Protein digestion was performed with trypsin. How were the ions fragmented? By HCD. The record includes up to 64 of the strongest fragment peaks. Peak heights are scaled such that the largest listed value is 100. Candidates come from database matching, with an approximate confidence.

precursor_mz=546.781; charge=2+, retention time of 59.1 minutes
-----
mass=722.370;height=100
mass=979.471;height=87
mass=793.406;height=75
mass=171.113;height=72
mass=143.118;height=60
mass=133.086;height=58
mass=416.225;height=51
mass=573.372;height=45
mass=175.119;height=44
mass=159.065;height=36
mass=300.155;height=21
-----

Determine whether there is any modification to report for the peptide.
Yes, namely methylthio (MMTS) blocking on C5.

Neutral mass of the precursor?
Take the m/z, subtract 1.00728, multiply what remains by 2, and you get 1091.547 Da.

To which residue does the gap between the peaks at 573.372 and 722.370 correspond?
Measured gap 148.998 versus residue mass 148.997: a match to cysteine (C) with methylthio (MMTS) blocking.

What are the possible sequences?
* LGEAC(mmts)SVVLR, 99%

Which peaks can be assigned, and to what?
y6 (722.370), y9 (979.471), y7 (793.406), b2 (171.113), a2 (143.118), y5 (573.372), y1 (175.119), b3 (300.155)

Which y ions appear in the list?
y1, y5, y6, y7 and y9.

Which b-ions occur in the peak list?
b2 and b3.